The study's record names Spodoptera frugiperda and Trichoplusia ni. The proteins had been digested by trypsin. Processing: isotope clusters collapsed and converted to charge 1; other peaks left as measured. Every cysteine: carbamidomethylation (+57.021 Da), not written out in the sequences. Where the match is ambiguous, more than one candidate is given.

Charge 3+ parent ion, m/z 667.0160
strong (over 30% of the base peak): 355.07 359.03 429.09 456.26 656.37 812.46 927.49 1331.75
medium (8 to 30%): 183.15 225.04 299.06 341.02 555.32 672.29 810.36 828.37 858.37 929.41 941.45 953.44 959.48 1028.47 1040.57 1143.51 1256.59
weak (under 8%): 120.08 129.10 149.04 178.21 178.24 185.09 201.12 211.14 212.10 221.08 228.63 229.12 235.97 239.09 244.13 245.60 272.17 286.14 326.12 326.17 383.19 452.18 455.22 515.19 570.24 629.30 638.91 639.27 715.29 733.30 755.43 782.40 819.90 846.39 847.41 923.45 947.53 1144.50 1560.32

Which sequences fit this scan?
EQTEGSTLIIDGVTVPSPR - very strong, 99%

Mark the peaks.
228.63 y4²⁺; 272.17 y2; 286.14 internal IDG; 456.26 y4; 555.32 y5; 656.37 y6; 715.29 b7-H2O; 733.30 b7; 755.43 y7; 812.46 y8; 828.37 b8-H2O; 846.39 b8; 927.49 y9; 941.45 b9-H2O; 959.48 b9; 1040.57 y10

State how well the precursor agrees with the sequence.
Against the calculated m/z of 667.0163, the error is -0.4 ppm.

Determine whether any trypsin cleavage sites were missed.
Missed cleavages: none.

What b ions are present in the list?
b7, b8 and b9.

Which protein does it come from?
Large ribosomal subunit protein mL66 (LOC113502220, A0A7E5WH78, Trichoplusia ni), residues 37 to 55.